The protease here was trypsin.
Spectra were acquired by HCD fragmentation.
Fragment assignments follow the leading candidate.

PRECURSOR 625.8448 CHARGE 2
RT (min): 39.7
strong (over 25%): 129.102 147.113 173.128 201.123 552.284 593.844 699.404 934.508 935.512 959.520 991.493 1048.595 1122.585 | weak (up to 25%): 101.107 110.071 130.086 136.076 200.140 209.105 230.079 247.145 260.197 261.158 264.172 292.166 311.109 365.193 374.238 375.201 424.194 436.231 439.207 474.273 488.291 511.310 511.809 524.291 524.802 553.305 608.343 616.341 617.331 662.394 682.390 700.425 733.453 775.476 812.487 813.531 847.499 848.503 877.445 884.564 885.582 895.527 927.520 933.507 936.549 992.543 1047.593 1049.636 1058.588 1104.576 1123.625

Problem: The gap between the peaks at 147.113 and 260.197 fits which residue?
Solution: Observed 113.084, residue mass 113.084, matched to leucine or isoleucine (L/I).

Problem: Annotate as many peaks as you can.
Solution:
y1	147.113
y2	260.197
y3	374.238
y6	699.404
y7	812.487
y8	959.520
y9	1122.585
b2	292.166
b4	552.284
b7	877.445
b8	991.493
b9	1104.576
y1-H2O	129.102
y1-NH3	130.086
y8-CH4SO	895.527
y9-CH4SO	1058.588
b3-CH4SO	375.201
a1	101.107
a2	264.172
a4	524.291
precursor-CH4SO++	593.844
precursor-NH3++	617.331
immonium Y	136.076

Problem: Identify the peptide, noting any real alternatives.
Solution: KYM(ox)LPLDNLK
Confidence: high
Other possibilities: none

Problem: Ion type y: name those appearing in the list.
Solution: y1, y2, y3, y6, y7, y8 and y9.